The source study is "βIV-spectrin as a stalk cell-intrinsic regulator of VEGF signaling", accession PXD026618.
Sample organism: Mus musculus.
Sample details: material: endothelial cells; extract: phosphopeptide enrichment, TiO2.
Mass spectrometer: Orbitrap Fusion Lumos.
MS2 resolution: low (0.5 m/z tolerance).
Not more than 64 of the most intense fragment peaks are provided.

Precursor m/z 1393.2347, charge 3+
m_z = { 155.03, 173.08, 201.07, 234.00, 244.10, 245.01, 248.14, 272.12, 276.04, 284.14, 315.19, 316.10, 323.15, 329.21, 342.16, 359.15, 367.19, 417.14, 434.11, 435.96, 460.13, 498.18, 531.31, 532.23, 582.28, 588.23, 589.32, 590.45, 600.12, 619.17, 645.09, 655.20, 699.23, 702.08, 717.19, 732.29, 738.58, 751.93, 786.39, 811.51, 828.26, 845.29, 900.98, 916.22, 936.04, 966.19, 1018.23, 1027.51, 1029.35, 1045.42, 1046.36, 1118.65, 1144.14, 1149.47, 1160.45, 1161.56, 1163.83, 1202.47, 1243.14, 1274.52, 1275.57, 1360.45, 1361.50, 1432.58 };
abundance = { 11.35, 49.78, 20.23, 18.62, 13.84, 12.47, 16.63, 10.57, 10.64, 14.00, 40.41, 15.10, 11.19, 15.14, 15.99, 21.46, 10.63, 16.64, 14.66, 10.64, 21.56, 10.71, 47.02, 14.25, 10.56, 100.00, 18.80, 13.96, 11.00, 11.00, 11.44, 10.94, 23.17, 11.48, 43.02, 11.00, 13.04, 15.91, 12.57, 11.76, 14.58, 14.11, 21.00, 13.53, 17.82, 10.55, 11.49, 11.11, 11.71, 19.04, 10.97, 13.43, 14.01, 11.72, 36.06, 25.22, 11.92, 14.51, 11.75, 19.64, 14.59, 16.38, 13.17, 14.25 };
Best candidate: no peptide assigned
Observed mass: 4176.682 Da